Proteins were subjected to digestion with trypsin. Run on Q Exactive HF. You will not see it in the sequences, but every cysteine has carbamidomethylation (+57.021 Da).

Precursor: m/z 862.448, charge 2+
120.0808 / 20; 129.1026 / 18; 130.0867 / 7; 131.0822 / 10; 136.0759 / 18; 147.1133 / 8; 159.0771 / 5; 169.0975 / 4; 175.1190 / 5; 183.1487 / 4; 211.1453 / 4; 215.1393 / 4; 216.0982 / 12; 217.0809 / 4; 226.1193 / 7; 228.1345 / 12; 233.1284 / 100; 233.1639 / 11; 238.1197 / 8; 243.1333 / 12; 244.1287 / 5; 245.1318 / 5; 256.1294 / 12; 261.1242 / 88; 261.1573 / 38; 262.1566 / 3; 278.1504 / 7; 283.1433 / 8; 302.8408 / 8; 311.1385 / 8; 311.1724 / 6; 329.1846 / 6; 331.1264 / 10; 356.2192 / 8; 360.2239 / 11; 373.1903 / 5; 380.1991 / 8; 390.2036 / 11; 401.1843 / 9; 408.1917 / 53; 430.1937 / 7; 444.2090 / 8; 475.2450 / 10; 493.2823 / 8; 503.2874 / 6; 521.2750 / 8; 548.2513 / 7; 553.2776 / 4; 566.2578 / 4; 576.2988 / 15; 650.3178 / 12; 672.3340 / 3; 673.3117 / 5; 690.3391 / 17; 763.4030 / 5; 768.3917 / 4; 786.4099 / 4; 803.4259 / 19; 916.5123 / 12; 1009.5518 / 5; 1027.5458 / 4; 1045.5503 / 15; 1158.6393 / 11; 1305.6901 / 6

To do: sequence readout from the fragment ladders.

The precursor is at m/z 862.448, its charge is 2+, and its neutral mass is 1722.881 Da.

The y series is read from the C-terminus and starts from water plus a proton (19.018):
y1 147.1133: +128.0955 = K
y2 261.1573: +114.0440 = N
y3 360.2239: +99.0666 = V
y4 475.2450: +115.0211 = D
y5 576.2988: +101.0538 = T
y6 690.3391: +114.0403 = N
y7 803.4259: +113.0868 = L/I
y8 916.5123: +113.0864 = L/I
y9 1045.5503: +129.0380 = E
y10 1158.6393: +113.0890 = L/I
y11 1305.6901: +147.0508 = F
The last y ion falls 418.20 short of MH+, which corresponds to a gap, left open

b-ion series, N-terminus onward, starting at 1.007 (a proton):
b2 159.0771: +158.0698 = a gap consistent with A + S, or G + T
b3 256.1294: +97.0523 = P
b5 566.2578: +310.1284 = a gap consistent with F + Y

Joining the ladders at b 256.1294 and y 1305.6901: 163.08 = Y

What the steps support is [gap 158.0698]PYFLELLNTDVNK; they leave the rest open. I and L are not distinguished.

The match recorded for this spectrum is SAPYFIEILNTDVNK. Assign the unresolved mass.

- SA: calculated 158.069, observed 158.0698
Total: 1722.883 Da calculated, 1722.881 Da from the precursor.

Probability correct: 0.99
Peaks accounted for: [(120.0808, "Imm-F"), (129.1026, "y(1)-H2O"), (130.0867, "y(1)-NH3"), (131.0822, "a(2)"), (136.0759, "Imm-Y"), (147.1133, "y(1)"), (159.0771, "b(2)"), (228.1345, "a(3)"), (238.1197, "b(3)-H2O"), (244.1287, "y(2)-NH3"), (256.1294, "b(3)"), (261.1573, "y(2)"), (311.1724, "internal-LNT-H2O"), (329.1846, "internal-LNT"), (331.1264, "internal-NTD"), (356.2192, "internal-IEI"), (360.2239, "y(3)"), (390.2036, "internal-FIE"), (401.1843, "b(4)-H2O"), (408.1917, "internal-PYF"), (430.1937, "internal-NTDV"), (444.2090, "internal-LNTD"), (475.2450, "y(4)"), (503.2874, "internal-FIEI"), (521.2750, "internal-PYFI"), (548.2513, "b(5)-H2O"), (566.2578, "b(5)"), (576.2988, "y(5)"), (650.3178, "internal-PYFIE"), (672.3340, "y(6)-H2O"), (673.3117, "y(6)-NH3"), (690.3391, "y(6)"), (763.4030, "internal-PYFIEI"), (786.4099, "y(7)-NH3"), (803.4259, "y(7)"), (916.5123, "y(8)"), (1027.5458, "y(9)-H2O"), (1045.5503, "y(9)"), (1158.6393, "y(10)"), (1305.6901, "y(11)")]